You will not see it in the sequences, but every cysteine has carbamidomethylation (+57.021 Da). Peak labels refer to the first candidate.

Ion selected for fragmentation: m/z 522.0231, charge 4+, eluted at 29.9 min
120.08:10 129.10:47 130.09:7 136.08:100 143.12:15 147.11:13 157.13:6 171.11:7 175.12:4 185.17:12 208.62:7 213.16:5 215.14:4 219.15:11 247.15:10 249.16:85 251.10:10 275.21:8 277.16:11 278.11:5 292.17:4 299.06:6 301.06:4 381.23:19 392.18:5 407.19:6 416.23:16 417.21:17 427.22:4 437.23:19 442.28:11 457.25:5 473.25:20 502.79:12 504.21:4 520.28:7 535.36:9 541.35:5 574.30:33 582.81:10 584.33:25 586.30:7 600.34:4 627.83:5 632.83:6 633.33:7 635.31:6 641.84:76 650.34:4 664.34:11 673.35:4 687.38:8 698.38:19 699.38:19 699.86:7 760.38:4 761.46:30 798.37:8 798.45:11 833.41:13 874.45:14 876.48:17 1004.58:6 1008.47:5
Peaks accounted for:
175.12: y1 +R
416.23: y4 +PSG
208.62: y4++
473.25: y5 +G
574.30: y6 +T
687.38: y7 +I
582.81: b11++
664.34: b12++ +Y
699.86: b13++ +A
129.10: a2
136.08: immonium Y
Candidate peptides:
* VGHLSKEDAINYAITGPSGR	90%
Modified residues: none
Molecular formula: C90H145N27O30
Monoisotopic mass: 2084.0651 Da
Mass error: -0.8 ppm
Matched intensity: 29%
Neutral mass: 2084.063 Da
Further peaks fit a co-eluting peptide: VFVLEANPR (2+, m/z 522.80): b2 247.15, y4 457.25, y5 586.30, y6 699.38, y7 798.45

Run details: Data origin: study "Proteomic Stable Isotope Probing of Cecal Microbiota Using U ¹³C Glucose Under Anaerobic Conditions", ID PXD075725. Sample conditions: organism: mouse cecal microbiota; treatment: 100% U-13C glucose labelling; medium: deoxygenated M9 medium with 0.3 g/L sodium thioglycolate; setting: anaerobic incubation. Digestion enzyme: trypsin. Instrument: Orbitrap Fusion Lumos (fragmentation by HCD).